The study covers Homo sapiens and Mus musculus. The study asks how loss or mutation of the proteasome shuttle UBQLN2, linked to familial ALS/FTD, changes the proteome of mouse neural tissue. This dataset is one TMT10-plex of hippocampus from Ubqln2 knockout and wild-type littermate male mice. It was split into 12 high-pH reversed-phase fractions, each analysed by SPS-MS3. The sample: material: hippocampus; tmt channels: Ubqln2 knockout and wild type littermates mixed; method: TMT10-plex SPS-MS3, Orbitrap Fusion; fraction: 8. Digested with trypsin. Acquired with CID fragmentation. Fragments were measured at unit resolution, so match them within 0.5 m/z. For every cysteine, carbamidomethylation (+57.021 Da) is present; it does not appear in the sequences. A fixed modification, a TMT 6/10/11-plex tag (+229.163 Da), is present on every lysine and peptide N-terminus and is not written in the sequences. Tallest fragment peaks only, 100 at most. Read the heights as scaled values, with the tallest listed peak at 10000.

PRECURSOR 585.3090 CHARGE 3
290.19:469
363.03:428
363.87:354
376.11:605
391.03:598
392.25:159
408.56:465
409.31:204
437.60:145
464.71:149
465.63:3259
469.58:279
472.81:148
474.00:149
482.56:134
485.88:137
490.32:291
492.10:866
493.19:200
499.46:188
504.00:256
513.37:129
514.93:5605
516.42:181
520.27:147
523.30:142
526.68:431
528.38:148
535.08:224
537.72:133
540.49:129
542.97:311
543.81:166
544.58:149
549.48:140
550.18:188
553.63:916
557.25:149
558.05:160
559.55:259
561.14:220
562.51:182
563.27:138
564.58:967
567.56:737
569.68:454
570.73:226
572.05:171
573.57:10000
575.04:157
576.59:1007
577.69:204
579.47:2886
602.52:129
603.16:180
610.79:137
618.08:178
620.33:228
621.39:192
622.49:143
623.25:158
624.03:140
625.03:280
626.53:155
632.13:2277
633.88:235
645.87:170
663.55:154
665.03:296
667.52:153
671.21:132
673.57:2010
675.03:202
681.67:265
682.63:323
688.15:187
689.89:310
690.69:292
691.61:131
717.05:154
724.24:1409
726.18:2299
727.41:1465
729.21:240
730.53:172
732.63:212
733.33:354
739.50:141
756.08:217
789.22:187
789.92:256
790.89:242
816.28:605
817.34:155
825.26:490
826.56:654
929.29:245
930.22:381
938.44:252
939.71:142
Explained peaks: 391.03 is y3, 465.63 is b7++, 469.58 is y8++, 492.10 is y4, 493.19 is y4 M+1, 514.93 is b8++, 561.14 is y5-H2O, 632.13 is b10++, 724.24 is b12-H2O++ or b12-NH3++, 726.18 is y6, 816.28 is b6, 817.34 is b6 M+1, 825.26 is y7, 929.29 is b7, 938.44 is y8
Call: GAQACVLVFSTTDR (confidence 99%)
Modified residues: only the fixed ones
Theoretical neutral mass: 1752.9032 Da
Precursor error: +1.1 ppm
Observed mass: 1752.905 Da
Residues whose order the peaks leave open: G1-V6, F9-S10, T12-R14